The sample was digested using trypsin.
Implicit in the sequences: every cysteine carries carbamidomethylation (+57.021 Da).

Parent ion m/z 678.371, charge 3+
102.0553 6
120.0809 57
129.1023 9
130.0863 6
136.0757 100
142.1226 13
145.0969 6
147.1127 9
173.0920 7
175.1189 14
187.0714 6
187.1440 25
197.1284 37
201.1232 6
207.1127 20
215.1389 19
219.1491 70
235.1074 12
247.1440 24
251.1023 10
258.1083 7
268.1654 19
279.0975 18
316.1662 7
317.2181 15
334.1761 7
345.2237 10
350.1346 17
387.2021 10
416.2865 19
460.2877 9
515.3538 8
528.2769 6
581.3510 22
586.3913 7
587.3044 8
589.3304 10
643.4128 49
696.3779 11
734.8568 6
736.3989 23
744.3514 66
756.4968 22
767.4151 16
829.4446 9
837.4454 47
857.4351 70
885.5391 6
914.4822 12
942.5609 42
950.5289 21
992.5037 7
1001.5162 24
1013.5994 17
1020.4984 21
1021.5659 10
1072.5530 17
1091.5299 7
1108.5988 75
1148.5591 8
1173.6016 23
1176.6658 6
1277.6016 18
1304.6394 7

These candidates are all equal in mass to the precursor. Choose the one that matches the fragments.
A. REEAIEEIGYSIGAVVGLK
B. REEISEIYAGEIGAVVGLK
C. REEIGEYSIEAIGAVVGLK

Candidate B: REEISEIYAGEIGAVVGLK. How many b and y ions does each candidate match? 8 for A, 18 for B and 9 for C.

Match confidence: confident
Fragment annotation:
m/z 147.1127: y1
m/z 317.2181: y3
m/z 416.2865: y4
m/z 515.3538: y5
m/z 586.3913: y6
m/z 643.4128: y7
m/z 756.4968: y8
m/z 885.5391: y9
m/z 942.5609: y10
m/z 1013.5994: y11
m/z 1176.6658: y12
m/z 528.2769: b4
m/z 744.3514: b6
m/z 857.4351: b7
m/z 1020.4984: b8
m/z 1091.5299: b9
m/z 1148.5591: b10
m/z 1277.6016: b11
m/z 129.1023: y1-H2O
m/z 130.0863: y1-NH3
m/z 387.2021: a3
m/z 829.4446: a7
m/z 992.5037: a8
m/z 258.1083: internal AGE
m/z 102.0553: E immonium
m/z 136.0757: Y immonium